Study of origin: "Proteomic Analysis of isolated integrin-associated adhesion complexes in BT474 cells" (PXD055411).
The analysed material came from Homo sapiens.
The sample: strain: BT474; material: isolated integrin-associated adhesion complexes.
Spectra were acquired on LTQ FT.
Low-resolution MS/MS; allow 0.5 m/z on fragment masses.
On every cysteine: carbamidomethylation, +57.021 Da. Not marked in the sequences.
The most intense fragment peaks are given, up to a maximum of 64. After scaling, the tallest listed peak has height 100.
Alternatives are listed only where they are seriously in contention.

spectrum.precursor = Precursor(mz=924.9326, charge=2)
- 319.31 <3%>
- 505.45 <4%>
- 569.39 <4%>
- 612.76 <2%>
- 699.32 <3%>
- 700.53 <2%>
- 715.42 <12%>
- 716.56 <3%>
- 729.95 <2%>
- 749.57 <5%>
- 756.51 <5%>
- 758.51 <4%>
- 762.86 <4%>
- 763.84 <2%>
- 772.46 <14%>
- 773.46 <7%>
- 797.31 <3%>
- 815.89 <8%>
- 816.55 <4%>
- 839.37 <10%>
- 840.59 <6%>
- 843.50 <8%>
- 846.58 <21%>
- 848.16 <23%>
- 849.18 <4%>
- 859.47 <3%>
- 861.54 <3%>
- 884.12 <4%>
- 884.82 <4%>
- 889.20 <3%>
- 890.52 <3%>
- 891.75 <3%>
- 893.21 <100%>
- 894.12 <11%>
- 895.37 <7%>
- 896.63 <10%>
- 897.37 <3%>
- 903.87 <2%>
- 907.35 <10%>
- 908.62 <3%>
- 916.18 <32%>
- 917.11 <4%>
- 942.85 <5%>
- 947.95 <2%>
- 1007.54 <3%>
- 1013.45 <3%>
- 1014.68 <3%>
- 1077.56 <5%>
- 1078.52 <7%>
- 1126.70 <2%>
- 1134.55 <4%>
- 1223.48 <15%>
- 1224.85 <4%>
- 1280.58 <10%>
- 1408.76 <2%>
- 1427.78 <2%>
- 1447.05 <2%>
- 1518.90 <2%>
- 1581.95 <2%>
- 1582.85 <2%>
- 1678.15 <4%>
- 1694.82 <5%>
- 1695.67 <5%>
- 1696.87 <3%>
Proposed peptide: no peptide assigned